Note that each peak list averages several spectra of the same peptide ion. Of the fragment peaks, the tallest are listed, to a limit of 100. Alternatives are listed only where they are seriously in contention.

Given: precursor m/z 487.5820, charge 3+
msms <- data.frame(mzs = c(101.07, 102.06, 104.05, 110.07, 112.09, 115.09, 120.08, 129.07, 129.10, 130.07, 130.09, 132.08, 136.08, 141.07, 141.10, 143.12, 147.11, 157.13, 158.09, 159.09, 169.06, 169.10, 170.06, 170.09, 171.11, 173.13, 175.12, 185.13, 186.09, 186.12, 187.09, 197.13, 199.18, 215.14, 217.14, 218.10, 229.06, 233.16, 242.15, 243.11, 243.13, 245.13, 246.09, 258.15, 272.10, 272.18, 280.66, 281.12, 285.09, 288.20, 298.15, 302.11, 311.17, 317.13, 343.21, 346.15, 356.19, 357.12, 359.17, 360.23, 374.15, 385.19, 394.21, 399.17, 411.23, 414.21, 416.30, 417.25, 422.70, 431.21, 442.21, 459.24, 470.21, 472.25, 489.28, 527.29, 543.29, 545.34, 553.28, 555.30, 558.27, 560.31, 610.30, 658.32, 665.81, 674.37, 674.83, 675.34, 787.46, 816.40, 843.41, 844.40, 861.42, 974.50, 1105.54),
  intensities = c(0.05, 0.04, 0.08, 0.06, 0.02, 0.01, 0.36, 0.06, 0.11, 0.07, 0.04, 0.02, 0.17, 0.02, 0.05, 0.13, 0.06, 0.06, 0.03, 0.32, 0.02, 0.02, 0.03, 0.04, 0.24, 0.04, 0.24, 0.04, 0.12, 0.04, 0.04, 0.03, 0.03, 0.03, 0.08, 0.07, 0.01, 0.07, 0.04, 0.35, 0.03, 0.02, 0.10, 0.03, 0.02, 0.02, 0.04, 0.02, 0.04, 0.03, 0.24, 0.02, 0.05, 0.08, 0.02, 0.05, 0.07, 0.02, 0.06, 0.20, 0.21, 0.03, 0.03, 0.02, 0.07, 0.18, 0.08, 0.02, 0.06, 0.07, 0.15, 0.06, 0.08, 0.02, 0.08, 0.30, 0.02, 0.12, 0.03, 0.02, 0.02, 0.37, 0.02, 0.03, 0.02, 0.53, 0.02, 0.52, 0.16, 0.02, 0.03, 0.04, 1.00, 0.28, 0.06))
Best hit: IGANMIWDAEKRG
Reliability: confident
Close rivals: -
Modifications: none | Molecular formula: C63H101N19O19S | Protein's organism: Escherichia coli | Order not shown by the fragments: I1-G2, K11-G13
Matched peaks:
101.07 internal GA-CO
102.06 Imm-E
104.05 Imm-M
112.09 Imm-R-NH3
129.07 internal GA
143.12 a2
158.09 internal AN-CO
159.09 Imm-W
171.11 b2
186.09 internal AN
187.09 internal AN M+1
217.14 internal MI-CO
218.10 internal NM-CO
242.15 b3
243.11 internal GAN
245.13 internal MI
246.09 internal NM
258.15 internal EK
280.66 y5^2+
302.11 internal WD
317.13 internal ANM
343.21 y3-NH3
356.19 b4
359.17 internal NMI
360.23 y3
374.15 internal GANM
422.70 y7-NH3^2+
431.21 y7^2+
470.21 b5-NH3
472.25 y4-NH3
489.28 y4
543.29 y5-NH3
553.28 y9^2+
560.31 y5
610.30 y10^2+
658.32 y6-NH3
665.81 y12-NH3^2+
675.34 y6
843.41 y7-H2O
844.40 y7-NH3
861.42 y7
974.50 y8
1105.54 y9

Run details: The sample comes from Escherichia coli. Fragmentation was done with HCD.